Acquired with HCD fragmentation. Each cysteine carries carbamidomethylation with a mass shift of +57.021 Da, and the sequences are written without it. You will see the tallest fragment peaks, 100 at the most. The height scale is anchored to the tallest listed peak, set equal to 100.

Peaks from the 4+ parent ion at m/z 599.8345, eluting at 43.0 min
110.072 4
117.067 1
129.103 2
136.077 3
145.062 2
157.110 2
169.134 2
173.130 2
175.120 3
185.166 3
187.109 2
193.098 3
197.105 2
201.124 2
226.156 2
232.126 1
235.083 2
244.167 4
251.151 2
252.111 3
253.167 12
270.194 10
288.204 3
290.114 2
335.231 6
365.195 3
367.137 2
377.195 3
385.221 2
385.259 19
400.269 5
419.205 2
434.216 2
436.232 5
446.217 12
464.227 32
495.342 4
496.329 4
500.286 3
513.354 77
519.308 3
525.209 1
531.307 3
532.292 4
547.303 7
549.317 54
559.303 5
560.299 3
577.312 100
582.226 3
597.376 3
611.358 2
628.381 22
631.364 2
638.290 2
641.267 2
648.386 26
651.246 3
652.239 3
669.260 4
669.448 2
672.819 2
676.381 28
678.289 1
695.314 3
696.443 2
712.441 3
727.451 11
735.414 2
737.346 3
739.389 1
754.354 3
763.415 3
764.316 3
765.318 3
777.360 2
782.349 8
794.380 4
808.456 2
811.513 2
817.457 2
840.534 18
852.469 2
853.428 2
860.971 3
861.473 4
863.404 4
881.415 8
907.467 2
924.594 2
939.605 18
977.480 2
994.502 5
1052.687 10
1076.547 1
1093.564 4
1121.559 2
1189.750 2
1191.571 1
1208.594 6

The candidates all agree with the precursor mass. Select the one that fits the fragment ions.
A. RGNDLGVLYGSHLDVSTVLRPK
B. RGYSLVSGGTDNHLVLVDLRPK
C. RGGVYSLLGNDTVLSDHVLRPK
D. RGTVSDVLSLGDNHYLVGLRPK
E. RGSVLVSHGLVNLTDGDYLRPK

B, RGYSLVSGGTDNHLVLVDLRPK.

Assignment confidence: 99%
Ion assignments: 577.31 (b5); 513.35 (y4); 549.32 (a5); 464.23 (b4); 676.38 (b6); 648.39 (a6); 628.38 (y5); 939.61 (y8); 840.53 (y7); 446.22 (b4-H2O); 727.45 (y6); 270.19 (LR internal); 1052.69 (y9); 436.23 (a4); 400.27 (y3); 559.30 (b5-H2O); 244.17 (y2); 496.33 (y4-NH3); 110.07 (imm(H)); 495.34 (y4-H2O); 861.47 (y16^2 iso1); 136.08 (imm(Y)); 252.11 (NH internal); 377.20 (b3); 860.97 (y16^2); 365.20 (NHL internal); 763.42 (b7); 145.06 (SG internal); 735.41 (a7); 251.15 (HL internal); 187.11 (VS internal); 226.16 (y2-H2O); 1189.75 (y10); 817.46 (y15^2); 197.11 (b2-NH3); 367.14 (DNH internal); 129.10 (y1-H2O); 201.12 (SL internal); 173.13 (SL-CO internal); 672.82 (b13^2); 385.22 (DLR internal); 808.46 (y15-H2O^2); 852.47 (y16-NH3^2); 611.36 (y5-NH3); 117.07 (SG-CO internal)